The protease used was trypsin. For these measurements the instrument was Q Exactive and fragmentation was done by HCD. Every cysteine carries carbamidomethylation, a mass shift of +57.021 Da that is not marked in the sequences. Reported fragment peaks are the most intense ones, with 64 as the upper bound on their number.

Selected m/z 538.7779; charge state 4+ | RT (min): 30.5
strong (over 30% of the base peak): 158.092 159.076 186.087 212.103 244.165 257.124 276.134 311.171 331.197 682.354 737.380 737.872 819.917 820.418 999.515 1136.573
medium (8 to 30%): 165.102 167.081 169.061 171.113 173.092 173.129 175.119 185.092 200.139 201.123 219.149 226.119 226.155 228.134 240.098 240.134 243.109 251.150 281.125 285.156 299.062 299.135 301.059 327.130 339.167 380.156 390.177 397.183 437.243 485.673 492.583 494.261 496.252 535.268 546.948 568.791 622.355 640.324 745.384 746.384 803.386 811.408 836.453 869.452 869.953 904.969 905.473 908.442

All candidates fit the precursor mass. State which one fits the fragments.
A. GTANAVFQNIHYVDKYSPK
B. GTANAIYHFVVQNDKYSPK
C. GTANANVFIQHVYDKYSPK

A: GTANAVFQNIHYVDKYSPK.

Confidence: 0.99
Marked peaks:
244.165: y2
331.197: y3
494.261: y4
622.355: y5
737.380: y6
836.453: y7
999.515: y8
1136.573: y9
568.791: y9^2
682.354: y11^2
746.384: y12^2
819.917: y13^2
546.948: y13^3
869.452: y14^2
904.969: y15^2
159.076: b2
226.155: y2-H2O
737.872: y12-NH3^2
811.408: y13-NH3^2
212.103: b3-H2O
327.130: b4-NH3
397.183: b5-H2O
496.252: b6-H2O
158.092: AN-CO internal
167.081: SP-H2O internal
171.113: AV internal
173.092: TA internal
185.092: SP internal
186.087: AN internal
200.139: NI-CO internal
228.134: NI internal
243.109: QN internal
251.150: IH internal
257.124: ANA internal
276.134: FQ internal
285.156: NAV internal
390.177: FQN internal
820.418: y13^2 iso1
869.953: y14^2 iso1
905.473: y15^2 iso1